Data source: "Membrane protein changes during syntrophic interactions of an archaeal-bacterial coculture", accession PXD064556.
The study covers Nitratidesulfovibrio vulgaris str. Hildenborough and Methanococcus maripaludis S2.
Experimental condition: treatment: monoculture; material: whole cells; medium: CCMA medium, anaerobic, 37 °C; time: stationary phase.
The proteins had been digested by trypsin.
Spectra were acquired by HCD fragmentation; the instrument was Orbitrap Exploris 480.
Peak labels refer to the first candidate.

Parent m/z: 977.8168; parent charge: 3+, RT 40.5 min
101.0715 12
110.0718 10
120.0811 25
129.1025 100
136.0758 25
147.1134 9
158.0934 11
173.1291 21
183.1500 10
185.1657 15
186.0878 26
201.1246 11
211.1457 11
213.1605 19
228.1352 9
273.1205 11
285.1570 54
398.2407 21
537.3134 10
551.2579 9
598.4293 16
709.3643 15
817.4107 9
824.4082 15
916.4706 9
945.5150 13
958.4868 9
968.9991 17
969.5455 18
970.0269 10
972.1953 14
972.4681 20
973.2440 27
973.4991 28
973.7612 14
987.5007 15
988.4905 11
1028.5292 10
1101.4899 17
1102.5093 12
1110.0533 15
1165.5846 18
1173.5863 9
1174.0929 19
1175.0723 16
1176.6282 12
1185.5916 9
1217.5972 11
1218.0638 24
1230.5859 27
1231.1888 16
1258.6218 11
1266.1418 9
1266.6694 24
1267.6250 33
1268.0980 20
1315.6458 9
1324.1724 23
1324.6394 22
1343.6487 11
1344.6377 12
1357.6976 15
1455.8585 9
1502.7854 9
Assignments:
285.1570  b3
186.0878  b2
136.0758  imm. Y
120.0811  imm. F
1218.0638  y21++
398.2407  b4
1101.4899  y9
709.3643  y6
158.0934  a2
537.3134  y4
1315.6458  y23-NH3++
551.2579  y9++
Suggested sequence: NAVIVSN(+0.98)DKSPIMAFLENYDGDKAYR, probability 45%
Precursor neutral mass: 2930.429 Da